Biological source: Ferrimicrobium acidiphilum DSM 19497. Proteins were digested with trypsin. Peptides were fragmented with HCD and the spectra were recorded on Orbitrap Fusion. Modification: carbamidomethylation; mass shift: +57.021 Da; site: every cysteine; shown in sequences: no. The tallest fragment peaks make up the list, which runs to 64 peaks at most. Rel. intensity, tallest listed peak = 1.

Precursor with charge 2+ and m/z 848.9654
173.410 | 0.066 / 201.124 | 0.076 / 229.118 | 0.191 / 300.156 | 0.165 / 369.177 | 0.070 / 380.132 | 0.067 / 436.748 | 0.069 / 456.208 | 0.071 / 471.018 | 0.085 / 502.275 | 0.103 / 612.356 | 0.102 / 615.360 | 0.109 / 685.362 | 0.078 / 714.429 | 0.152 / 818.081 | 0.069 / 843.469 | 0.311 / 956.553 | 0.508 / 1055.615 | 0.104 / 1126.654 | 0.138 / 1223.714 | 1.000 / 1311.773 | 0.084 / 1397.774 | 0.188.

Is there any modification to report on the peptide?
No, none to report.

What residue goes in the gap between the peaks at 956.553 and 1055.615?
Between the peaks lies a gap of 99.062, matching valine (V), for which the residue mass is 99.068.

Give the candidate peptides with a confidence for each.
DLASSPAVLEVLQQAR
Chance of being right: 99%

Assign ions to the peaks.
201.124: a2, 229.118: b2, 300.156: b3, 369.177: b4-H2O, 456.208: b5-H2O, 502.275: y4, 612.356: y11^2, 615.360: y5, 714.429: y6, 843.469: y7, 956.553: y8, 1055.615: y9, 1126.654: y10, 1223.714: y11, 1397.774: y13